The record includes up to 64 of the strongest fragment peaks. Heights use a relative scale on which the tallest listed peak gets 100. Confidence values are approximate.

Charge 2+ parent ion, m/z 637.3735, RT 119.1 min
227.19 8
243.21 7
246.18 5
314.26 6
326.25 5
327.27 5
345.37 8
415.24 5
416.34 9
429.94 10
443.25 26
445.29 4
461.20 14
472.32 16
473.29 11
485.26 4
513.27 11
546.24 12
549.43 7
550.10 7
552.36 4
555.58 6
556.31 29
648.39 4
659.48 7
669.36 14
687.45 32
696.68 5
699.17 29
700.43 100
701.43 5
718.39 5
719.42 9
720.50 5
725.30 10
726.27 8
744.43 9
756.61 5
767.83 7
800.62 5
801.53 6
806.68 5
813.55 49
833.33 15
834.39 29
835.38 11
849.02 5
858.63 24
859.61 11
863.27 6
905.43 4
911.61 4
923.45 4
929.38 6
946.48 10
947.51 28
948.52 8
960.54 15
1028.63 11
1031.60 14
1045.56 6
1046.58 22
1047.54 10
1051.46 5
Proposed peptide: EIAFLIGNAVAR (confidence 90%)
PTMs: none | Elemental formula: C58H96N16O16 | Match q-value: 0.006
Assignments: b2 at 243.21, y2 at 246.18, b3 at 314.26, y3-H2O at 327.27, y3 at 345.37, y4 at 416.34, b4-H2O at 443.25, b4 at 461.20, y5-NH3 at 513.27, b5-H2O at 556.31, a6 at 659.48, b6-H2O at 669.36, b6 at 687.45, y7 at 700.43, y7 M+1 at 701.43, b7 at 744.43, y8 at 813.55, b8 at 858.63, b8 M+1 at 859.61, b9-H2O at 911.61, y9 at 960.54, b10 at 1028.63, y10 at 1031.60

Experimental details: Conditions of this sample: organism: Bdellovibrio bacteriovorus; material: cells; extract: sucrose gradient top fraction (soluble cytosolic proteins); method: LTQ Orbitrap Velos, CID, 120 min stepped gradient. Peptides were generated by digestion with trypsin. Ion dissociation was performed by CID. Low-resolution MS/MS; allow 0.5 m/z on fragment masses.